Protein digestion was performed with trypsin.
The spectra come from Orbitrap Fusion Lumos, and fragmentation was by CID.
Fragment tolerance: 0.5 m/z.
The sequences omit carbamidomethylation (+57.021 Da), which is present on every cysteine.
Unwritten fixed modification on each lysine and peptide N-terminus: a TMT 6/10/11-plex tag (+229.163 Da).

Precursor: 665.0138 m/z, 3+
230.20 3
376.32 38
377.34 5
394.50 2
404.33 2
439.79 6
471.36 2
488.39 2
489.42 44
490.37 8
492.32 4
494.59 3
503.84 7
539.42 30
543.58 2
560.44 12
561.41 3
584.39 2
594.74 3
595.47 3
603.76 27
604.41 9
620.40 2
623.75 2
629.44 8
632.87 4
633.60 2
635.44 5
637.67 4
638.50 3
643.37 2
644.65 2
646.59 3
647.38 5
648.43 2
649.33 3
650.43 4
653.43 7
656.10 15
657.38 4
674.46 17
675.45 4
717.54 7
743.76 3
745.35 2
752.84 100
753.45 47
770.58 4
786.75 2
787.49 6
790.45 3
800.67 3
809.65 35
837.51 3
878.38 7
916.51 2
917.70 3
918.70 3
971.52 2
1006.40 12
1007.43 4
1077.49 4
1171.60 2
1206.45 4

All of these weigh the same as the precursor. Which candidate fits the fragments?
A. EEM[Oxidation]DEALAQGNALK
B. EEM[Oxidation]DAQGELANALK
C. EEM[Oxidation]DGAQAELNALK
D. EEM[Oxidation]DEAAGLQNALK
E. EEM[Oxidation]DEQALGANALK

Choice C, EEM[Oxidation]DGAQAELNALK.

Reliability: 0.99
Assigned peaks: 376.32 = y1; 377.34 = y1 13C; 471.36 = y2-H2O; 488.39 = b2; 489.42 = y2; 490.37 = y2 13C; 503.84 = b7 2+; 539.42 = b8 2+; 560.44 = y3; 561.41 = y3 13C; 603.76 = b9 2+; 635.44 = b3; 674.46 = y4; 675.45 = y4 13C; 717.54 = b11 2+; 752.84 = b12 2+; 753.45 = y12 2+; 787.49 = y5; 809.65 = b13 2+; 878.38 = b6; 916.51 = y6; 1006.40 = b7; 1007.43 = b7 13C; 1077.49 = b8; 1206.45 = b9